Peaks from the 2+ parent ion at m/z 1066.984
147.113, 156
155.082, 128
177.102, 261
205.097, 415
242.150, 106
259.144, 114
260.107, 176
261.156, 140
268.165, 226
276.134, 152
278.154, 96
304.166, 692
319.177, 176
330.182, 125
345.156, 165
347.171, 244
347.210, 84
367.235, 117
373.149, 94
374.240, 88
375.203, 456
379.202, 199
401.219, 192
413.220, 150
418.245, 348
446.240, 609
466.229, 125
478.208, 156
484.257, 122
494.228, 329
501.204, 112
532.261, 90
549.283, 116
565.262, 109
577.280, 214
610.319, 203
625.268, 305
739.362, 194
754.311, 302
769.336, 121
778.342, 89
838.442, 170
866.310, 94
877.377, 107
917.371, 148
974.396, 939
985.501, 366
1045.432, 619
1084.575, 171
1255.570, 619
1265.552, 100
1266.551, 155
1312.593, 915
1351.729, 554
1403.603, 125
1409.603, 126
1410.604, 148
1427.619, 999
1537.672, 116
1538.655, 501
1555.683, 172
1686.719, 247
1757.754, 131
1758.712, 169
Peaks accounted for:
147.11 y1
177.10 a2
205.10 b2
242.15 int. LAG
268.17 int. GPL
278.15 y2
379.20 y3
494.23 y4
625.27 y5
754.31 y6
769.34 y14-NH3++
917.37 y7
974.40 y8
1045.43 y9
1255.57 y11
1312.59 y12
1409.60 y13-NH3
1410.60 y13-NH3 13C
1537.67 y14-NH3
What it could be:
1. GFTAAMQNGPLAGYEMDTMK (probable)
Mods: none
Bonds covered: 12 of 19
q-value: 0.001
Protein: Elongation factor G (fusA, A0ABU7INS6)
Protein positions: 559-578
Neutral mass: 2131.953 Da

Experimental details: The origin of the sample is Maribacter sp. MAR_2009_72. Experimental condition: strain: MAR_2009_72 (DSM 29384); material: cells; medium: HaHa_100V with 0.3 g/L casamino acids; treatment: galactose; dose: 2 g/L; time: harvest at OD600 0.25. Protein cleavage by trypsin. Precursors were fragmented using HCD; instrument: Q Exactive HF.